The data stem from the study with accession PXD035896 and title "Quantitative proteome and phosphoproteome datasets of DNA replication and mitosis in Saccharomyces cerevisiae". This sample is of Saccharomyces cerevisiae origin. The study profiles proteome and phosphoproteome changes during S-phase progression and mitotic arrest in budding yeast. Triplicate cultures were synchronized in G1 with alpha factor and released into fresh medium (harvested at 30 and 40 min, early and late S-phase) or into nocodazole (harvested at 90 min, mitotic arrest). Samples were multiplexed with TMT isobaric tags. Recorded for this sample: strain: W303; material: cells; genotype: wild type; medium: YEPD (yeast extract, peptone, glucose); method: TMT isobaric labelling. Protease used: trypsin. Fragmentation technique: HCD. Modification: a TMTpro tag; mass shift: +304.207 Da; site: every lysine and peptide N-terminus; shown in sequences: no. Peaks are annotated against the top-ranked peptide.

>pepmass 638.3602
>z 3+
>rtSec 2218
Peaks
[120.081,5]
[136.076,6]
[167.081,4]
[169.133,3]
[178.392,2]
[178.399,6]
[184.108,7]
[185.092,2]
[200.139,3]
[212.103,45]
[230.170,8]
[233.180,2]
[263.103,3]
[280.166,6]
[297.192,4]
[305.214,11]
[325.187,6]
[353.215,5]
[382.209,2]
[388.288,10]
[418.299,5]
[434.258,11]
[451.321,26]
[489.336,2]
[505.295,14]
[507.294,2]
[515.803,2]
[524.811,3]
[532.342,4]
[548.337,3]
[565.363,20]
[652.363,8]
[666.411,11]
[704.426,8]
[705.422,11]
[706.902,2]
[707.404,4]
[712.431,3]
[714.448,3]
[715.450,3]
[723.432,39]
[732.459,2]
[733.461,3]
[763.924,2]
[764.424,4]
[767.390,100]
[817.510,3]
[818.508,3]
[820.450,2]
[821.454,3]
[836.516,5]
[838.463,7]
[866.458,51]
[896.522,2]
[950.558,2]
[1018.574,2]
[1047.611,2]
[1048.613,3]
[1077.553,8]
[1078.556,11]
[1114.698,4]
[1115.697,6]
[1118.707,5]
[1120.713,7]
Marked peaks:
451.32  y1 +K
565.36  y2 +N
666.41  y3 +T
723.43  y4 +G
836.52  y5 +I
950.56  y6 +N
1047.61  y7 +P
434.26  b1 +E
505.30  b2 +A
652.36  b3 +F
767.39  b4 +D
866.46  b5 +V
1077.55  b7 +PN
548.34  y2-NH3
705.42  y4-H2O
353.22  y4-H2O++
818.51  y5-H2O
838.46  a5
184.11  internal PN-CO
212.10  internal PN
263.10  internal FD
325.19  internal PNI
382.21  internal PNIG
120.08  imm(F)
305.21  intact tag
1078.56  b7 isotope
ID: EAFDVPNIGTNK
P(correct): 99%
PTMs: only the fixed ones
Monoisotopic mass: 1912.0551 Da
Bonds covered: 11 of 11
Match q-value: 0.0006
From protein: Negative regulator of RAS-cAMP pathway (MKS1, P34072)
Position in protein: 4-15
Protein's organism: Saccharomyces cerevisiae
Measured neutral mass: 1912.059 Da